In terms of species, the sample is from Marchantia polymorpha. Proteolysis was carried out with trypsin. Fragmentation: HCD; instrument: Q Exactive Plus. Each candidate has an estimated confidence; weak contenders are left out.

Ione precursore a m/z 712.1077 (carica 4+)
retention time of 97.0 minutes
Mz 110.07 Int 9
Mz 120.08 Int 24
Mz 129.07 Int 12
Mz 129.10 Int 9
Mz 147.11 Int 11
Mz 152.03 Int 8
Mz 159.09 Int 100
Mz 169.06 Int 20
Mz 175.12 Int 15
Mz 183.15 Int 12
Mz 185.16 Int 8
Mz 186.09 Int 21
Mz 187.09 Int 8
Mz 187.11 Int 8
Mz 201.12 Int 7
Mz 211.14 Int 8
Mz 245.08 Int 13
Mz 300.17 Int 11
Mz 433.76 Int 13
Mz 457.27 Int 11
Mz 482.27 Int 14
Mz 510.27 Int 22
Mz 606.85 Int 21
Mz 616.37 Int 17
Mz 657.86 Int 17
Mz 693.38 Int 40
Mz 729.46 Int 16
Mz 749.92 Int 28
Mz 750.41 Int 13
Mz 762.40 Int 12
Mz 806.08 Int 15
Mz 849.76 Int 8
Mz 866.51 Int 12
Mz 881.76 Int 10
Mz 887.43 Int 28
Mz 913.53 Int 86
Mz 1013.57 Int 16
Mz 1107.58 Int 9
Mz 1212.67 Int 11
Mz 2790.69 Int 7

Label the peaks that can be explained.
y1 (175.12), y5 (616.37), y6 (729.46), y7 (866.51), y7^2 (433.76), y8 (1013.57), y11^2 (657.86), y12^2 (693.38), y13^2 (749.92), y19^2 (1107.58), y20^3 (762.40), y21^3 (806.08), y23^3 (887.43), b2 (186.09), b2-17 (169.06), int TV (201.12), int DE (245.08), immonium H (110.07), immonium F (120.08)

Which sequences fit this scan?
GQDEMATEKDEIIASDVFHLLQTVR (very high, 99%)

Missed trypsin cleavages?
Yes, 1: after K9.

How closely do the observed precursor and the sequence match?
The theoretical value, m/z 712.1064, yields a relative error of +1.9 ppm.

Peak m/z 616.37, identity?
The ion y5 accounts for m/z 616.37: the last 5 residues (LQTVR), charge 1+.